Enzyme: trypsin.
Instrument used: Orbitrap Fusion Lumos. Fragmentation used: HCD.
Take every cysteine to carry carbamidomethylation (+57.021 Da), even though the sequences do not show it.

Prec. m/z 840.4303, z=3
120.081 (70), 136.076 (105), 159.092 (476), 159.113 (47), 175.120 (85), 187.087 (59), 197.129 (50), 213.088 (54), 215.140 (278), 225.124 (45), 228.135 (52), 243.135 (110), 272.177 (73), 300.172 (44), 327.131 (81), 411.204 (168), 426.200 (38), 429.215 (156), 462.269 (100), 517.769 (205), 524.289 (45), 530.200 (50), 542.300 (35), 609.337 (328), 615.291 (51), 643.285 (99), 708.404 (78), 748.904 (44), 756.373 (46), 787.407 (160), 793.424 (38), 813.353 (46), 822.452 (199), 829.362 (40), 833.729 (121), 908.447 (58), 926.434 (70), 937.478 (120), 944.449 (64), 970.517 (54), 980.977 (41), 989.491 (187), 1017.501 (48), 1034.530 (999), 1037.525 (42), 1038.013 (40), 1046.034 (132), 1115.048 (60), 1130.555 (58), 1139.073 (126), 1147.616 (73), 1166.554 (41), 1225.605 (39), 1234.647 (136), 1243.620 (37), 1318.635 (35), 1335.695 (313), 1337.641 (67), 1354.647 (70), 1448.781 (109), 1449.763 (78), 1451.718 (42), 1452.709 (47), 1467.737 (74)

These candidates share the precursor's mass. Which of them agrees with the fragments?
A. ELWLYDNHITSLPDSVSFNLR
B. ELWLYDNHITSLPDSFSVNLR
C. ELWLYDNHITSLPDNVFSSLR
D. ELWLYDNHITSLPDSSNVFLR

Answer C: ELWLYDNHITSLPDNVFSSLR. Series b and y, matched ions: 16 for A, 16 for B, 19 for C and 16 for D.

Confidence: 0.99
Annotation:
y1: 175.12
y4: 462.27
y5: 609.34
y6: 708.40
y7: 822.45
y8: 937.48
y9: 1034.53
y9^2: 517.77
y10: 1147.62
y11: 1234.65
y12: 1335.70
y13: 1448.78
y14^2: 793.42
y17^2: 989.49
y18^2: 1046.03
y19^2: 1139.07
b2: 243.14
b3: 429.22
b4: 542.30
y9-NH3: 1017.50
y17-NH3^2: 980.98
y18-NH3^2: 1037.53
y19-NH3^2: 1130.56
b2-H2O: 225.12
b3-H2O: 411.20
b4-H2O: 524.29
b11-H2O: 1354.65
b12-H2O: 1467.74
a2: 215.14
PD internal: 213.09
LW-CO internal: 272.18
LW internal: 300.17
PDN internal: 327.13
PDNV internal: 426.20
YDNH internal: 530.20
imm. F: 120.08
imm. Y: 136.08
imm. W: 159.09